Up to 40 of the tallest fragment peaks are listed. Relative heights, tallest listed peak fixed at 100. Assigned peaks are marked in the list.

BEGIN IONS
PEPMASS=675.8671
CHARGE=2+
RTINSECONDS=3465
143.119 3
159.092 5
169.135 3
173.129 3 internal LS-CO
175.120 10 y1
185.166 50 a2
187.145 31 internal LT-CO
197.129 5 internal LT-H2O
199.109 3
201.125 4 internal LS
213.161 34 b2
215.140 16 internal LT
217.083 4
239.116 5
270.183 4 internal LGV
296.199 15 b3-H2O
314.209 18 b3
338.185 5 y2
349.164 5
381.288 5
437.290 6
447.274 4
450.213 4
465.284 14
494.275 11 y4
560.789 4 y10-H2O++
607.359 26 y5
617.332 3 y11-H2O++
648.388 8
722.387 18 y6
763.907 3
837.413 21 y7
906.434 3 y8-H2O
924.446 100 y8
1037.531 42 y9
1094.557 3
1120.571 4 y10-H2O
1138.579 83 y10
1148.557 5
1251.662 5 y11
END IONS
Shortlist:
1. VLTLSDDLGVYR	0.99
Formula: C60H99N15O20 | Calculated mass: 1349.7191 Da | Precursor mass error: +0.4 ppm | Share of listed intensity explained: 87% | Measured neutral mass: 1349.720 Da | Order taken from the database: G9-V10

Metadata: The enzyme used for digestion was trypsin. The instrument in this experiment was Orbitrap Fusion; ions were fragmented by HCD.